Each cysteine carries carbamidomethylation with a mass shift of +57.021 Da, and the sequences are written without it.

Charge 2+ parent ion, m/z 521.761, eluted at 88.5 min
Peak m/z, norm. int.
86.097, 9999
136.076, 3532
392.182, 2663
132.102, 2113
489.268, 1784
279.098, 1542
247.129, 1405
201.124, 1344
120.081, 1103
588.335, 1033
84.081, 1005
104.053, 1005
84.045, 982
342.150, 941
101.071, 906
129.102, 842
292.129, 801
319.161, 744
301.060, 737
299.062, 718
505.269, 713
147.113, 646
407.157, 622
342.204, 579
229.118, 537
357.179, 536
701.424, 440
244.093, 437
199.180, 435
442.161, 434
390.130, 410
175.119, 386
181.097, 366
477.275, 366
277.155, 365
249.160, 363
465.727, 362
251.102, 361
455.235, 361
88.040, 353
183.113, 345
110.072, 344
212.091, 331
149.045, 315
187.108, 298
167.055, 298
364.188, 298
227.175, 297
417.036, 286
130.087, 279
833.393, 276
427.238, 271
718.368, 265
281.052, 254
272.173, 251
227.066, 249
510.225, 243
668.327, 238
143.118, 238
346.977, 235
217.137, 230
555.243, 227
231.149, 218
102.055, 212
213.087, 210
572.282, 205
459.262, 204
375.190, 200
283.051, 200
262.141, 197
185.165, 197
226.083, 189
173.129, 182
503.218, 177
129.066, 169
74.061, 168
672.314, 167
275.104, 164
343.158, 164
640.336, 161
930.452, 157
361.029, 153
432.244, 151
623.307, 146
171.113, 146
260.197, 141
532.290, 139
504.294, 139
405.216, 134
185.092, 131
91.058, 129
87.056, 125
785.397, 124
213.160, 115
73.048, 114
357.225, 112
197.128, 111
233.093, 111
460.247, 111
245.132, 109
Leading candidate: YDLLYQDI
Estimated probability: 0.98
Modified residues: none
Elemental formula: C49H71N9O16
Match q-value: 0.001
Organism: Homo sapiens
Observed mass: 1041.507 Da
Stretches of unproven order: Y1-D2
Matched peaks:
  132.102 y1
  247.129 y2
  375.190 y3
  279.098 b2
  392.182 b3
  505.269 b4
  668.327 b5
  229.118 y2-H2O
  357.179 y3-H2O
  251.102 a2
  364.188 a3
  477.275 a4
  640.336 a5
  199.180 LL-CO internal
  227.175 LL internal
  244.093 QD internal
  249.160 LY-CO internal
  277.155 LY internal
  292.129 YQ internal
  342.204 DLL internal
  405.216 LYQ internal
  407.157 YQD internal
  84.045 Q-NH3 immonium
  86.097 L/I immonium
  88.040 D immonium
  101.071 Q immonium
  136.076 Y immonium

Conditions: The specimen is from Homo sapiens. Peptides were produced with trypsin as the protease. How were the spectra acquired? On Q Exactive HF, using HCD.